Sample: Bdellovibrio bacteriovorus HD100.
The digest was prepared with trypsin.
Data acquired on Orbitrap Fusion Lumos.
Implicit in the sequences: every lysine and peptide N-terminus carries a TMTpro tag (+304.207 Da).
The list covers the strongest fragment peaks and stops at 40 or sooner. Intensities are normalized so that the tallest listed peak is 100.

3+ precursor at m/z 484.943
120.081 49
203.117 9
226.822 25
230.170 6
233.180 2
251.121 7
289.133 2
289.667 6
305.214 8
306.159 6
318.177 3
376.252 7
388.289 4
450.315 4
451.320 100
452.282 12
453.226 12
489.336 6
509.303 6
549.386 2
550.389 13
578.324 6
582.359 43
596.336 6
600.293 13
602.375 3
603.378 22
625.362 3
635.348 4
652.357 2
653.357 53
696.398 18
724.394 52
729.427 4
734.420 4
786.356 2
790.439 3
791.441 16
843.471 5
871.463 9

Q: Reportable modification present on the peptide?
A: The answer is no.

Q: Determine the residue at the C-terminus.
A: The residue is lysine (K).

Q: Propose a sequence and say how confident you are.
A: FGSGAFMK (confidence 99%)

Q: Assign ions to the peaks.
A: 120.08 [immonium F]; 305.21 [intact tag]; 451.32 [y1]; 452.28 [b1]; 509.30 [b2]; 578.32 [b3-18]; 582.36 [y2]; 596.34 [b3]; 625.36 [a4]; 635.35 [b4-18]; 653.36 [b4]; 696.40 [a5]; 724.39 [b5]; 729.43 [y3]; 843.47 [a6]; 871.46 [b6]

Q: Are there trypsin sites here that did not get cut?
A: Zero.